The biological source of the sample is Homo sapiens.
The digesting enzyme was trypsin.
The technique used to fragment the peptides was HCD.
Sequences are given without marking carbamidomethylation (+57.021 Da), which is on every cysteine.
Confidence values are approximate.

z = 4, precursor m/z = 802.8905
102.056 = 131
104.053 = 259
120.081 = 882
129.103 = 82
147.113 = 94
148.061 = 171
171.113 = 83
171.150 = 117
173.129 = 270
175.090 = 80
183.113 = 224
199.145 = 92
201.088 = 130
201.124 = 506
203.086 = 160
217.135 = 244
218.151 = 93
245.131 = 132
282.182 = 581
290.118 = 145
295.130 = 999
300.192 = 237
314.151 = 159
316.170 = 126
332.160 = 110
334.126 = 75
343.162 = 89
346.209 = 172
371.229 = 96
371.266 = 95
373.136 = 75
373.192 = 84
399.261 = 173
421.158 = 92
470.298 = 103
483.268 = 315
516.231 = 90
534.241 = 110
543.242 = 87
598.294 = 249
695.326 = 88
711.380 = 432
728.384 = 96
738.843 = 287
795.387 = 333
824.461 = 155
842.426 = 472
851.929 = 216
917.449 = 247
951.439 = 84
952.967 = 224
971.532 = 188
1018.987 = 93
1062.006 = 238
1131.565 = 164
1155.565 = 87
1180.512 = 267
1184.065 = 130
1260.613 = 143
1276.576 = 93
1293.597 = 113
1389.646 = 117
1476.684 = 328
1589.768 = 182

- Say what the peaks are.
  y1 +K (147.11) | y2 +A (218.15) | y4 +GA (346.21) | y5 +H (483.27) | y6 +D (598.29) | y7 +L (711.38) | y8 +I (824.46) | y9 +F (971.53) | y10 +C (1131.57) | y11 +E (1260.61) | y12 +E (1389.65) | y12++ (695.33) | y13 +S (1476.68) | y13++ (738.84) | y14 +L (1589.77) | y14++ (795.39) | y15++ +L (851.93) | y16++ +M (917.45) | y17++ +A (952.97) | y19++ +SM (1062.01) | y21++ +PF (1184.07) | b2 +VT (201.12) | b3 +V (300.19) | b4 +V (399.26) | b5 +A (470.30) | b7 +EE (728.38) | b8 +N (842.43) | y1-H2O (129.10) | b2-H2O (183.11) | b3-H2O (282.18) | b11-H2O (1155.57) | a2 (173.13) | a4 (371.27) | VA internal (171.11) | VV-CO internal (171.15) | MA-CO internal (175.09) | VV internal (199.15) | AE internal (201.09) | MA internal (203.09) | PF-CO internal (217.14) | PF internal (245.13) | SMA internal (290.12) | PFS-H2O internal (314.15) | AML internal (316.17) | PFS internal (332.16) | MAM internal (334.13) | TVVA internal (371.23) | EEN internal (373.14) | SMAM internal (421.16) | PFSMA internal (534.24) | imm. E (102.06) | imm. M (104.05) | imm. F (120.08)

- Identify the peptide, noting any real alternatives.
  VTVVAEENPFSMAMLLSEECFILDHGAAK
Estimated confidence: 99%

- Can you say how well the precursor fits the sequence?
  With a calculated m/z of 802.8895, the error comes to +1.2 ppm.

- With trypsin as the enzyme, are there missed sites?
  Missed sites: 0.

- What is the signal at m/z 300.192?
  mz=300.192; ion=b3; description=the first 3 residues (VTV), charge 1+